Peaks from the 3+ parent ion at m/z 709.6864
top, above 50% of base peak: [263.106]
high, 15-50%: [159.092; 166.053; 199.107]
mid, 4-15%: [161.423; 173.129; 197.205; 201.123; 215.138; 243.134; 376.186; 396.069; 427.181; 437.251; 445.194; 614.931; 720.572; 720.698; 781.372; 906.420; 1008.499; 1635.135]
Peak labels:
ion	m/z
y1+	166.053
y2+	263.106
y3+	376.186
b2+	243.134
b4+	445.194
y2-CH4SO+	199.107
b4-H2O+	427.181
a2+	215.138
internal SL-CO	173.129
internal SL	201.123
Imm-W	159.092
First choice: LEDSLWVSLTDQHVQLPM(ox), probability 90%
Elemental formula: C94H147N23O31S | Precursor mass error: +0.9 ppm | Backbone bonds with an ion: 5 of 17 | Protein match: 3-ketoacyl-CoA thiolase, mitochondrial (ACAA2, P42765)

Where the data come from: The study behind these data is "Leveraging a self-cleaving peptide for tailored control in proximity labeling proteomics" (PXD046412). This sample is of Homo sapiens origin. Recorded for this sample: material: cells; extract: streptavidin pull-down of biotinylated proteins. The proteins underwent trypsin digestion. For these measurements the instrument was Q Exactive HF. Processing: isotope clusters collapsed and converted to charge 1; other peaks left as measured.